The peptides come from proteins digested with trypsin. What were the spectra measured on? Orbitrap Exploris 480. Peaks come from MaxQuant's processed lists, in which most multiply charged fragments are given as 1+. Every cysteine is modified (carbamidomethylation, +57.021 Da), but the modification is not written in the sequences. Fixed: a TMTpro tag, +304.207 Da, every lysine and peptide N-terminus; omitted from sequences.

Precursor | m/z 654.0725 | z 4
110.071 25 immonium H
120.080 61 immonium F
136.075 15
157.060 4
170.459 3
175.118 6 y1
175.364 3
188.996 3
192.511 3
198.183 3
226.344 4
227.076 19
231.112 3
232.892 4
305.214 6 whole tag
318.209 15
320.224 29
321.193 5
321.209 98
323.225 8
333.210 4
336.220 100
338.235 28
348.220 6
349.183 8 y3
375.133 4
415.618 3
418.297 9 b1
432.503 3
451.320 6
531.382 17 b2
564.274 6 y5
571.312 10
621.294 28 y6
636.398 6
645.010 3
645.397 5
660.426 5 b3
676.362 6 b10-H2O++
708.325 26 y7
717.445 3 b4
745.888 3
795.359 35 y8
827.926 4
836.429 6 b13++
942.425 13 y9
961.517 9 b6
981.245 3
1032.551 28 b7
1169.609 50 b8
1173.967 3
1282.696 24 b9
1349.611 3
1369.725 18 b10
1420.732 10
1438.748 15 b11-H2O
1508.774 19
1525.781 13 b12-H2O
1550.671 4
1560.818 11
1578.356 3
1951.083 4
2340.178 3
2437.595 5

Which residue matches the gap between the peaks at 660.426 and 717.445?
With a residue mass of 57.021, glycine (G) matches the gap of 57.019.

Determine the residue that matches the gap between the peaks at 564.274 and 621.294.
Subtraction gives 57.020, which matches the residue mass of glycine (G) (57.021).

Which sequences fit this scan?
LLEGEDAHLSSSQFSSGSQSSR (0.99)

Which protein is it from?
Keratin, type I cytoskeletal 14 (KRT14, P02533, Homo sapiens), residues 418 to 439.

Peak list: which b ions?
b1, b2, b3, b4, b6, b7, b8, b9, b10 and b13.

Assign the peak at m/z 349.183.
m/z 349.183 corresponds to y3, i.e. the last 3 residues (SSR), charge 1+.